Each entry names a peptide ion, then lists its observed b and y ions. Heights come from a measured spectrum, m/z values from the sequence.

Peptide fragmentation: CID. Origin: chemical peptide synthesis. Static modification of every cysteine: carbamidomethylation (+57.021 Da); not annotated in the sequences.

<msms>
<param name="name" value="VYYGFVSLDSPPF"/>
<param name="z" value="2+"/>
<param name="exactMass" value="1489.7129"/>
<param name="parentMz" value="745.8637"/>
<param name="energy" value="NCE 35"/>
<Mz>263.139 360.192 426.202 447.224 483.224 562.251 630.292 675.335 729.361 762.367 816.393 861.435 929.477 1008.504 1044.504 1065.525 1131.536 1228.589 1325.641</Mz>
<i>7 45 3 19 4 13 22 42 100 93 25 22 12 1 19 12 18 4 1</i>
<ion>"y2" "y3" "b3" "y4" "b4" "y5" "b5" "y6" "b6" "y7" "b7" "y8" "b8" "y9" "b9" "y10" "b10" "y11" "b12"</ion>
</msms>

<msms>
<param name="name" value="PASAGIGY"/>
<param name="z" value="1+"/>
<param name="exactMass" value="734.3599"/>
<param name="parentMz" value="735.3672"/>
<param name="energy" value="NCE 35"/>
<Mz>239.103 256.129 327.166 352.187 384.188 409.208 480.245 497.272 554.293 567.277 638.314</Mz>
<i>2 6 11 2 31 3 11 100 44 18 2</i>
<ion>"y2" "b3" "b4" "y3" "b5" "y4" "y5" "b6" "b7" "y6" "y7"</ion>
</msms>

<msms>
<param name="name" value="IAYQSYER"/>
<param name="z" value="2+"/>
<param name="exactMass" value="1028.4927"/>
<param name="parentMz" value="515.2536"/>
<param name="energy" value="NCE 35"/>
<Mz>175.119 185.128 304.162 348.192 423.193 458.712 467.225 476.250 554.257 563.282 682.315 726.346 845.379 855.388 916.416</Mz>
<i>4 19 7 10 84 3 14 16 52 4 39 2 100 4 21</i>
<ion>"y1" "b2" "y2" "b3" "y6++" "y7++" "y3" "b4" "y4" "b5" "y5" "b6" "y6" "b7" "y7"</ion>
</msms>

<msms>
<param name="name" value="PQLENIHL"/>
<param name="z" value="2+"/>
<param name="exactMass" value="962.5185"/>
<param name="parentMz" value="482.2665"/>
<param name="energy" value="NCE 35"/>
<Mz>226.119 269.161 339.203 382.245 416.719 433.740 468.245 496.288 582.288 625.330 695.372 738.414 832.431 866.473</Mz>
<i>49 26 15 6 80 4 13 11 5 20 35 100 2 8</i>
<ion>"b2" "y2" "b3" "y3" "b7++" "y7++" "b4" "y4" "b5" "y5" "b6" "y6" "b7" "y7"</ion>
</msms>

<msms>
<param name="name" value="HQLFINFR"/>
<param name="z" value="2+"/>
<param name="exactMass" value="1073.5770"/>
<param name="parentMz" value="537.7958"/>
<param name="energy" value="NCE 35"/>
<Mz>266.125 322.187 348.695 379.209 436.230 469.266 526.277 549.314 639.361 696.383 753.404 809.467 900.473 937.525</Mz>
<i>23 3 1 6 12 6 4 11 3 35 2 100 1 39</i>
<ion>"b2" "y2" "y5++" "b3" "y3" "y7++" "b4" "y4" "b5" "y5" "b6" "y6" "b7" "y7"</ion>
</msms>

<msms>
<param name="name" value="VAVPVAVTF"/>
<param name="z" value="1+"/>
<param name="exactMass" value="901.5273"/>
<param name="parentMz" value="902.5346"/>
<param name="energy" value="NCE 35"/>
<Mz>270.181 367.234 437.239 466.302 537.340 633.361 636.408 732.429 737.456</Mz>
<i>1 26 2 15 77 100 75 14 21</i>
<ion>"b3" "b4" "y4" "b5" "b6" "y6" "b7" "y7" "b8"</ion>
</msms>